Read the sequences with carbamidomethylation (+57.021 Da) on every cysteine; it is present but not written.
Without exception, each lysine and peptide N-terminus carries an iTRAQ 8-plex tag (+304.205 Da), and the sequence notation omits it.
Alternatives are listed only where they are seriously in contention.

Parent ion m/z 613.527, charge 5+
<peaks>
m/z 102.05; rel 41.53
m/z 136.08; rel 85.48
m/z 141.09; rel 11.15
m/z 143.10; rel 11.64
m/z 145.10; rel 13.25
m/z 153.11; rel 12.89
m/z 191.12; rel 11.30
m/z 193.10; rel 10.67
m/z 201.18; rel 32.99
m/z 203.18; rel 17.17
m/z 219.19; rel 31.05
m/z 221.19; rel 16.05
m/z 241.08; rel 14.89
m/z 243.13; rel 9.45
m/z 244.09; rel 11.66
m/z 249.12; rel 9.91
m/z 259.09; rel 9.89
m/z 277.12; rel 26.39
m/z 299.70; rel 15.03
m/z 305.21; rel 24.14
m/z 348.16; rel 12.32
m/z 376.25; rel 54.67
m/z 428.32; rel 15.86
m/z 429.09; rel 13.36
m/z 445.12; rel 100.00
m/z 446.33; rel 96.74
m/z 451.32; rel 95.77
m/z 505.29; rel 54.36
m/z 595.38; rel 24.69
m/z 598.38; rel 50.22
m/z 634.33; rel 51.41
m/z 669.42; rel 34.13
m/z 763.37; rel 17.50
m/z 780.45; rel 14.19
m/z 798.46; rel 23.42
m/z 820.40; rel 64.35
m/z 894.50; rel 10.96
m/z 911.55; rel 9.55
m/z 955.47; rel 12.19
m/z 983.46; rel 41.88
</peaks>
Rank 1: AEEEGYFEAFKNELEAFK
Posterior probability: 0.99
Runners-up: none
Formula: C120[13C]21H211N30[15N]3O42
Explained intensity: 65%
Backbone bonds with an ion: 11 of 17
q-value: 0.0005
Observed mass: 3062.599 Da
Residues the ladder does not order: F7-E13
Ions assigned:
m/z 102.05: Imm-E
m/z 136.08: Imm-Y
m/z 241.08: int EE-H2O
m/z 243.13: int EL
m/z 244.09: int NE
m/z 249.12: int FE-CO
m/z 259.09: int EE
m/z 277.12: int FE
m/z 299.70: y2 2+
m/z 305.21: intact tag
m/z 348.16: int FEA
m/z 376.25: b1
m/z 451.32: y1
m/z 505.29: b2
m/z 598.38: y2
m/z 634.33: b3
m/z 669.42: y3
m/z 763.37: b4
m/z 780.45: y4-H2O
m/z 798.46: y4
m/z 820.40: b5
m/z 911.55: y5
m/z 955.47: a6
m/z 983.46: b6

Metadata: Sample source (organism): Rattus rattus. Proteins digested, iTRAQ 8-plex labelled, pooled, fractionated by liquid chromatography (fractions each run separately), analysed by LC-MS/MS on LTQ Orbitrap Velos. Recorded for this sample: material: INS-1E insulinoma cells; strain: INS-1E. Enzyme: trypsin. Precursors were fragmented using HCD; instrument: LTQ Orbitrap Velos.